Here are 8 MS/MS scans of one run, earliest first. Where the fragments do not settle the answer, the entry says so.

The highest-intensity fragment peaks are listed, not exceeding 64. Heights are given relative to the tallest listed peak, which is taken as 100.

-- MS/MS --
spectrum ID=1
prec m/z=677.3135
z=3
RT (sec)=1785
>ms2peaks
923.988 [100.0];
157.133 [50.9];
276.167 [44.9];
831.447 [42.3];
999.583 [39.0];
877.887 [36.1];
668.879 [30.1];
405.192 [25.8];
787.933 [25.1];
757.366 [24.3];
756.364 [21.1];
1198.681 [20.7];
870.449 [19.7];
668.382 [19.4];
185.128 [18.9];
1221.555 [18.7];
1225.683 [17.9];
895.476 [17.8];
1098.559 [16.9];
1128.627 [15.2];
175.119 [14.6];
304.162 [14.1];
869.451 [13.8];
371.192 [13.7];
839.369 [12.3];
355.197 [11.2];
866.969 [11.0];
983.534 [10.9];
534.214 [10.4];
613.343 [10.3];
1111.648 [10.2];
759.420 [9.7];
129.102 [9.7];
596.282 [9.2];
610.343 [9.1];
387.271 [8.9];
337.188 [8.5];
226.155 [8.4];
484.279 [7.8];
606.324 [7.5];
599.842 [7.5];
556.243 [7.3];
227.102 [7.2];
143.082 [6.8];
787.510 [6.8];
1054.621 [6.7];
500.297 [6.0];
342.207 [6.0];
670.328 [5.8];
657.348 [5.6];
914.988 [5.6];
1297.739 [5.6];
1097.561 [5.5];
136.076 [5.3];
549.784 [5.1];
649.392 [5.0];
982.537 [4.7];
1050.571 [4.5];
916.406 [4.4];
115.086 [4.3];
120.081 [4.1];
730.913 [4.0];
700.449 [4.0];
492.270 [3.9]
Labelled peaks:
175.12	y1 +R
276.17	y2 +T
405.19	y6^2+
596.28	y10^2+
839.37	b7
1221.56	b11
877.89	b15^2+
120.08	F immonium
Interpretation: GFSFREDGPLDMRMDTR
Assignment confidence: very likely
Modified residues: none; Species: Akkermansia muciniphila; Neutral mass: 2028.919 Da; Residues whose order the peaks leave open: G1-D7, G8-D11, M12-D15
Probable co-eluting peptide: AALDLLSLHDER (2+, m/z 676.86): b2 143.08, y2 304.16, b4 371.19, b5 484.28, y6 756.36, y7 869.45, y8 982.54, y9 1097.56

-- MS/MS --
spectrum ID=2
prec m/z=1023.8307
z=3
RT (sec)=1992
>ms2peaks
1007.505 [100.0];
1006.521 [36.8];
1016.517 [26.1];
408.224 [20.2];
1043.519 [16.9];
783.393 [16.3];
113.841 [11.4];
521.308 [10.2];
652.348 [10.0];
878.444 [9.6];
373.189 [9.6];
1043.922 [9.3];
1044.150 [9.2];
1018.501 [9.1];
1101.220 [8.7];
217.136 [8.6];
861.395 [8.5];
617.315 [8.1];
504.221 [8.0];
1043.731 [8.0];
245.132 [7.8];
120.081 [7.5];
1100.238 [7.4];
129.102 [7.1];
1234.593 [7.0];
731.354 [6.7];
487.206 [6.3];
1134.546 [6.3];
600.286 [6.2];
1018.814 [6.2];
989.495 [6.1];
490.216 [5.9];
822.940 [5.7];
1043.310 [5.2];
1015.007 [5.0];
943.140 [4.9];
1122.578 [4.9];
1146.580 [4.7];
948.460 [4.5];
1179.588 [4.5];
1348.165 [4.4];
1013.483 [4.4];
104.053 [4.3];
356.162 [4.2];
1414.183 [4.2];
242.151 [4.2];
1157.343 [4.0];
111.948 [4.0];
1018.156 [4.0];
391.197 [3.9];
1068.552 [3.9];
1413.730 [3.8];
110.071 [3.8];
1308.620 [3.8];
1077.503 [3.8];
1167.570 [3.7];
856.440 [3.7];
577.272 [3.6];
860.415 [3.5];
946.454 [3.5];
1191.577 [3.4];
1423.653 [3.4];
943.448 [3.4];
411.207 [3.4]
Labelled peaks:
1016.52	y9
1179.59	y10 +Y
1308.62	y11 +E
1423.65	y12 +D
245.13	b2 +ML
490.22	b4 +MN
217.14	a2
1018.16	p-17^3+
104.05	M immonium
Interpretation: MLMNLSINKNMIDKDEYPQTAAIEMR
Assignment confidence: toss-up
Runners-up: MLMNISINKNMIDKDEYPQTAAIEMR - long shot
Neutral mass: 3068.470 Da

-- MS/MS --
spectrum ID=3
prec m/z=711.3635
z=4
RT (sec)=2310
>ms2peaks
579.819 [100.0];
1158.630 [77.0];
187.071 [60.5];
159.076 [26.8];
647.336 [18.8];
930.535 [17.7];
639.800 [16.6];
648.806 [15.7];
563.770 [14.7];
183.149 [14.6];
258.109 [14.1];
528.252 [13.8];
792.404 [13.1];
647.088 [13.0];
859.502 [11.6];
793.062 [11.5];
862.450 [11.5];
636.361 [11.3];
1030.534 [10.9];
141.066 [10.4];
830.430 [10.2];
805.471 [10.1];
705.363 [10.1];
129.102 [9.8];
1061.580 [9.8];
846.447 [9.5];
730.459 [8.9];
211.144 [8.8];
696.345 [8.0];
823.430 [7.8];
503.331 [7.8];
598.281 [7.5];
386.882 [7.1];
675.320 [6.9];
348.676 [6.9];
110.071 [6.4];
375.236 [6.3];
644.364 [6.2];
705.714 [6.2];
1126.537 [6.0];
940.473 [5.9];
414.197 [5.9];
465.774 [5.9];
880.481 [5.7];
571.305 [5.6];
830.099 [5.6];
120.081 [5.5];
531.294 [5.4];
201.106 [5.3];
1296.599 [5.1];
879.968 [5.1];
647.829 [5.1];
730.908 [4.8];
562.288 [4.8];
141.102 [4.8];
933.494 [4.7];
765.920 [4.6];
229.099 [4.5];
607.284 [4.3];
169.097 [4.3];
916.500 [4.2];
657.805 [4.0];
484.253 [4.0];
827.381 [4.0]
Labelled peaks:
375.24	y3 +LSR
503.33	y4 +K
730.46	y6 +NL
859.50	y7 +E
930.54	y8 +A
465.77	y8^2+
1061.58	y9 +M
531.29	y9^2+
1158.63	y10 +P
579.82	y10^2+
386.88	y10^3+
636.36	y11^2+ +L
765.92	y14^2+ +AST
823.43	y15^2+ +D
879.97	y16^2+ +L
705.36	y19^3+ +SHM
792.40	y21^3+ +FN
830.10	y22^3+ +L
862.45	y23^3+ +P
647.09	y23^4+
187.07	b2 +GE
258.11	b3 +A
571.31	y10-17^2+
159.08	a2
141.10	internal AP-28
169.10	internal AP
183.15	internal PL-28
201.11	internal PM-28
211.14	internal PL
229.10	internal PM
696.35	internal PLFNSH
110.07	H immonium
120.08	F immonium
647.34	y23^4+ M+1
830.43	y22^3+ M+1
Interpretation: GEAPLFNSHMLDASTLPMAENLKLSR
Assignment confidence: near certain
Modified residues: none; Species: Akkermansia muciniphila; Neutral mass: 2841.425 Da; Residues whose order the peaks leave open: G1-E2, F6-N7, S8-M10, A13-T15, N21-L22, L24-R26

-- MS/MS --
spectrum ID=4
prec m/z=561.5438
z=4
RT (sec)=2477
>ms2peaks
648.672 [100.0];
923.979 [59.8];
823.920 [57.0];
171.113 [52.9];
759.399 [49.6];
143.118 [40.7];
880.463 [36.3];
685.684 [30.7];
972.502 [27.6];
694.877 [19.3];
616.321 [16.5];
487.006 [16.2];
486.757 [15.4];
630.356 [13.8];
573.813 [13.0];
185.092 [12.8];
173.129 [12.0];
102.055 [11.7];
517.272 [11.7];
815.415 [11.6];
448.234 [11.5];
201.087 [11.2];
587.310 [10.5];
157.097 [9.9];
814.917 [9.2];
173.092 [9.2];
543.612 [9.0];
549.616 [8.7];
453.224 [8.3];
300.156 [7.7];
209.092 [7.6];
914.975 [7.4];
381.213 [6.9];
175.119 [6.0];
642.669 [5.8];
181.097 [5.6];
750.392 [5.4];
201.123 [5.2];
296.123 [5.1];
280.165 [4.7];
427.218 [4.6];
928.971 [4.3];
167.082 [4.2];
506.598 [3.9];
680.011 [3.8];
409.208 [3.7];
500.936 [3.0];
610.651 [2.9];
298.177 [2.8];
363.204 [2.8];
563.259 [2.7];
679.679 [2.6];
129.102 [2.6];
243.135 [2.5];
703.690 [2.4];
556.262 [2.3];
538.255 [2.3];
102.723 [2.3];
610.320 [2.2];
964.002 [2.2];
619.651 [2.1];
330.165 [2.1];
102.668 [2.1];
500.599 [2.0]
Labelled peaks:
175.12	y1 +R
448.23	y4 +AAM
563.26	y5 +D
453.22	y7^2+ +WR
517.27	y8^2+ +K
573.81	y9^2+ +L
630.36	y10^2+ +L
694.88	y11^2+ +E
759.40	y12^2+ +E
506.60	y12^3+
823.92	y13^2+ +E
549.62	y13^3+
880.46	y14^2+ +L
587.31	y14^3+
923.98	y15^2+ +S
616.32	y15^3+
972.50	y16^2+ +P
648.67	y16^3+
486.76	y16^4+
171.11	b2 +VA
300.16	b3 +E
750.39	y12-18^2+
814.92	y13-18^2+
914.98	y15-18^2+
143.12	a2
157.10	internal PS-28
167.08	internal PS-18
173.09	internal AE-28
173.13	internal SL-28
185.09	internal PS
201.09	internal AE
201.12	internal SL
243.14	internal LE
280.17	internal PSL-18
298.18	internal PSL
330.17	internal SLE
427.22	internal EPSL
556.26	internal PSLEE
102.06	E immonium
487.01	y16^4+ M+1
815.42	y13-18^2+ M+1
Interpretation: VAEPSLEEELLKWRDAAMR
Assignment confidence: near certain
Modified residues: none; Species: Akkermansia muciniphila; Neutral mass: 2242.146 Da; Residues whose order the peaks leave open: V1-A2, W13-R14, A16-M18

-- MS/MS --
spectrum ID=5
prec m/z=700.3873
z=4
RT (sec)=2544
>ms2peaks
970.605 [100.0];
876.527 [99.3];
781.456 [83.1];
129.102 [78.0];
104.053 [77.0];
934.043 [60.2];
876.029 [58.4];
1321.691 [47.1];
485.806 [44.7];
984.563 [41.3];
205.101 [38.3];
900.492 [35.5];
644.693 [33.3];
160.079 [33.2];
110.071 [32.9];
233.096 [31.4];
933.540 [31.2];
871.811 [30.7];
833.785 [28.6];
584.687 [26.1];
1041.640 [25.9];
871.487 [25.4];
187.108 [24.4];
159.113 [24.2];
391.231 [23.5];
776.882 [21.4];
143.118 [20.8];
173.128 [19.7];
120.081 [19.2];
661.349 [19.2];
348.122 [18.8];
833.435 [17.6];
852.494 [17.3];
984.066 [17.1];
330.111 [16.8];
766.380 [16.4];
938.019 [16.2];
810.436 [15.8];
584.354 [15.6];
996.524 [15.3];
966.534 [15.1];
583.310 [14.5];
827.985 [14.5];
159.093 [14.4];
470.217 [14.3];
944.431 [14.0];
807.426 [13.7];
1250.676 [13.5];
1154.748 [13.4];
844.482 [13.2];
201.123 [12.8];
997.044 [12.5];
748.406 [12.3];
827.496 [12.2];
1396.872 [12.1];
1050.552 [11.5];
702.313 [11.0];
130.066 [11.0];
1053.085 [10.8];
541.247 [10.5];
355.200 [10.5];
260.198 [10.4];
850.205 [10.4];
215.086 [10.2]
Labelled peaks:
781.46	y7
391.23	y7^2+
852.49	y8 +A
1321.69	y12
661.35	y12^2+
996.52	y18^2+
1053.09	y19^2+ +L
833.79	y23^3+
871.49	y24^3+ +I
900.49	y25^3+ +S
187.11	b2 +VS
159.11	a2
110.07	H immonium
159.09	W immonium
Interpretation: VSIGSLHLDSLNLKPGEWAPIRPDAL
Assignment confidence: very likely
Modified residues: none; Species: Akkermansia muciniphila; Neutral mass: 2797.520 Da; Residues whose order the peaks leave open: G4-H7, D9-K14, P15-W18, P20-L26

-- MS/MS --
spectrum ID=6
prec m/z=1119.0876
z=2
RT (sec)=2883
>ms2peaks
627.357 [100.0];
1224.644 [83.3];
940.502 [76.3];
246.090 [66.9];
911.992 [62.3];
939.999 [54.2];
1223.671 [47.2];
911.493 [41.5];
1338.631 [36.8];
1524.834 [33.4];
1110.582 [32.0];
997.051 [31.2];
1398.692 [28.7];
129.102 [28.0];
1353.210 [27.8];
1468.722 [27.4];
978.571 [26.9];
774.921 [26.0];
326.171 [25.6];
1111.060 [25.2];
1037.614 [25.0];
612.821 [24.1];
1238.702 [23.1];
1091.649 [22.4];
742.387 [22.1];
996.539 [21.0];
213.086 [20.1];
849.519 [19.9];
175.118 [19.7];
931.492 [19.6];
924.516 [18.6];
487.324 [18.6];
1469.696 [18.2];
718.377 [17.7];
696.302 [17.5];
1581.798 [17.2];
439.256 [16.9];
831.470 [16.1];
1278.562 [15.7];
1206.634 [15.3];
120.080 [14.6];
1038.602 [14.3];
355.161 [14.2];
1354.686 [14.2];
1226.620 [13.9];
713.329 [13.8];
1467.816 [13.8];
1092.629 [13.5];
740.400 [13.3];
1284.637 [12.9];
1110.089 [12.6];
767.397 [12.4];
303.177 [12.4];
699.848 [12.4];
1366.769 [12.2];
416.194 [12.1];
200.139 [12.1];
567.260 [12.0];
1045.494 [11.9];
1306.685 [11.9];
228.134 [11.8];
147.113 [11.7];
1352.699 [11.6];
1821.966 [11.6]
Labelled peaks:
147.11	y1 +K
487.32	y4 +NLI
849.52	y7 +SFK
978.57	y8 +E
1091.65	y9 +I
1238.70	y10 +F
1366.77	y11 +Q
1467.82	y12 +T
1524.83	y13 +G
1821.97	y16 +PAE
911.49	y16^2+
940.00	y17^2+ +G
996.54	y18^2+ +I
246.09	b2 +MN
416.19	b4 +IG
713.33	b7 +PAE
129.10	y1-18
931.49	y17-17^2+
567.26	b6-17
696.30	b7-17
1110.09	p-18^2+
1110.58	p-17^2+
355.16	internal GPAE
120.08	F immonium
911.99	y16^2+ M+1
940.50	y17^2+ M+1
Interpretation: MNIGPAEGTQFIESFKNLIK
Assignment confidence: near certain
Modified residues: none; Species: Akkermansia muciniphila; Neutral mass: 2236.161 Da; Residues whose order the peaks leave open: M1-N2, P5-E7, S14-K16, N17-I19

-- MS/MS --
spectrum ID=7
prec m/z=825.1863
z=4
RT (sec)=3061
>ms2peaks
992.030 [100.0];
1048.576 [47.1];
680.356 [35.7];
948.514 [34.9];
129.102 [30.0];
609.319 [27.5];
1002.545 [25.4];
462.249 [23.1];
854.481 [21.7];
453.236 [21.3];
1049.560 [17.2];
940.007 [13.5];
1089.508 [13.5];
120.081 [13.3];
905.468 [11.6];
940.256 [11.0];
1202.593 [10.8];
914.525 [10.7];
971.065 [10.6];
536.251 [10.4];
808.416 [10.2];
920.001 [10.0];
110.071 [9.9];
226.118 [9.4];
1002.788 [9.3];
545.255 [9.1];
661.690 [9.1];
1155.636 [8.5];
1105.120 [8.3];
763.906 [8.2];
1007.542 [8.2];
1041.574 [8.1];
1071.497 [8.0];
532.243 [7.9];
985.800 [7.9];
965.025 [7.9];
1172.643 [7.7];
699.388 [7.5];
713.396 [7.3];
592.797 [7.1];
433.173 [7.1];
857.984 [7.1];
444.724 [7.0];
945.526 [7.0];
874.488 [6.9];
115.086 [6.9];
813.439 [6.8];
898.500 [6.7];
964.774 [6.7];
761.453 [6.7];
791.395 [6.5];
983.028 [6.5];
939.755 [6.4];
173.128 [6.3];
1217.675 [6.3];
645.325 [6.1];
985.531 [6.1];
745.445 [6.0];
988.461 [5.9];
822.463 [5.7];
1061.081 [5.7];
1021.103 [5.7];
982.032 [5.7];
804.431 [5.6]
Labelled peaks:
761.45	y12^2+
854.48	y14^2+ +GE
920.00	y15^2+ +M
948.51	y16^2+ +G
992.03	y17^2+ +S
661.69	y17^3+
1048.58	y18^2+ +I
699.39	y18^3+
1105.12	y19^2+ +L
1155.64	y20^2+ +T
813.44	y21^3+ +Q
988.46	b9
1089.51	b10 +T
545.26	b10^2+
1202.59	b11 +L
940.01	y16-17^2+
983.03	y17-18^2+
1071.50	b10-18
536.25	b10-18^2+
592.80	b11-18^2+
110.07	H immonium
Interpretation: VKTDEETGQTLISGMGELHLEIIIDRLMR
Assignment confidence: very likely
Modified residues: none; Species: Akkermansia muciniphila; Neutral mass: 3296.716 Da; Residues whose order the peaks leave open: V1-G8, G16-E17, L18-R29
Probable co-eluting peptide: ATMEVILATKIEGLGAEADLVTVK (3+, m/z 824.79): b4 433.17, b5 532.24, b6 645.33, y7 745.45, y8 874.49, y9 945.53, y10 1002.55

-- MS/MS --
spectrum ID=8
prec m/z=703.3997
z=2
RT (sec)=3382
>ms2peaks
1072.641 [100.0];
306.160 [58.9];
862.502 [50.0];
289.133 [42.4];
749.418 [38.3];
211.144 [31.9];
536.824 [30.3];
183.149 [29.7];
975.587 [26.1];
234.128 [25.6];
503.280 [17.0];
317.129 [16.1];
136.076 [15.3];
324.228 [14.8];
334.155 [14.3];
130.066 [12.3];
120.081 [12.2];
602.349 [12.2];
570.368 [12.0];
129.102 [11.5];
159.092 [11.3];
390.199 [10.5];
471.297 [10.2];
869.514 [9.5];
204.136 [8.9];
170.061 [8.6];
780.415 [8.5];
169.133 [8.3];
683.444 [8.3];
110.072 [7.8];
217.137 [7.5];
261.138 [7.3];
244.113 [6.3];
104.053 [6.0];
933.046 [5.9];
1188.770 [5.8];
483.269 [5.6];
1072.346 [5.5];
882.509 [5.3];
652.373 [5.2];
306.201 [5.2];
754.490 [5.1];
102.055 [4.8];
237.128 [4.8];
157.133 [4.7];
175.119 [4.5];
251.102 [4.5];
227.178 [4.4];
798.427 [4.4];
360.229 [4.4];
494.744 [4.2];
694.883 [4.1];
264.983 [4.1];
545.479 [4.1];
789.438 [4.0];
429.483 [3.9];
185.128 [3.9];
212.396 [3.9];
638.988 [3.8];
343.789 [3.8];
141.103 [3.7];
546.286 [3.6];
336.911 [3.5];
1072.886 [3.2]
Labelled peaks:
204.14	y2 +GK
390.20	y4 +AD
503.28	y5 +L
602.35	y6 +V
749.42	y7 +F
862.50	y8 +L
975.59	y9 +L
1072.64	y10 +P
536.82	y10^2+
334.16	b2 +WF
129.10	y1-18
306.16	a2
694.88	p-17^2+
157.13	internal LA-28
183.15	internal PL-28
185.13	internal LA
211.14	internal PL
324.23	internal PLL
360.23	internal LFV
471.30	internal FPLL
570.37	internal PLLFV
120.08	F immonium
159.09	W immonium
Interpretation: WFPLLFVLADGK
Assignment confidence: near certain
Modified residues: none; Species: Akkermansia muciniphila; Neutral mass: 1404.785 Da; Residues whose order the peaks leave open: W1-F2, A9-D10, G11-K12

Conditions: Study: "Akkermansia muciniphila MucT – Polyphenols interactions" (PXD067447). organism=Akkermansia muciniphila ATCC BAA-835. The protease here was trypsin. Which instrument and fragmentation? Orbitrap Exploris 480 and HCD.